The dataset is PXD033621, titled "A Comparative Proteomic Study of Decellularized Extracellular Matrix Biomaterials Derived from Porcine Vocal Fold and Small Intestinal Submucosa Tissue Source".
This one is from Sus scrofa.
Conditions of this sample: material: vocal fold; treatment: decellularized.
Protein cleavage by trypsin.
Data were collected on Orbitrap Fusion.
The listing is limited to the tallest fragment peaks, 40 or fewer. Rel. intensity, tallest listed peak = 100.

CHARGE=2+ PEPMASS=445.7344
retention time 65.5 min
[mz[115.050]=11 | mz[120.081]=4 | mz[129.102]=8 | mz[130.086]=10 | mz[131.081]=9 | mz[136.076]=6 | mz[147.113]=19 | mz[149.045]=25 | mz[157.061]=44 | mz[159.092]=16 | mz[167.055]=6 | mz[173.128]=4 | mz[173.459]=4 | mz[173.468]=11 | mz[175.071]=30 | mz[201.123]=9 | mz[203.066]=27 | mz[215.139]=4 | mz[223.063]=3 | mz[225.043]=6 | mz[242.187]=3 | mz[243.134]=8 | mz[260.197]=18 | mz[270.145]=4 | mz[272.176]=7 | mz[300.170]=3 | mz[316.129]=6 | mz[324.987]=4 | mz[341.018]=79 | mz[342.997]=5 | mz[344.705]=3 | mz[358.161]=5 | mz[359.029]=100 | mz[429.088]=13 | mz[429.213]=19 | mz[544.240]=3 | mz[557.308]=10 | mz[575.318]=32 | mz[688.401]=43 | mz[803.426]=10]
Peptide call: SDLEWLK (0.98)
PTMs: none
Theoretical neutral mass: 889.4545 Da
Precursor mass error: -0.3 ppm
Matched intensity: 41%
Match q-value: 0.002
Observed mass: 889.454 Da
Residues the ladder does not order: E4-W5
Peak labels:
mz,ion
129.102,y1-H2O
130.086,y1-NH3
147.113,y1
159.092,Imm-W
175.071,a2
203.066,b2
242.187,y2-H2O
260.197,y2
344.705,y5^2+
358.161,internal-DLE
429.213,internal-LEW
544.240,internal-DLEW
557.308,y4-H2O
575.318,y4
688.401,y5
803.426,y6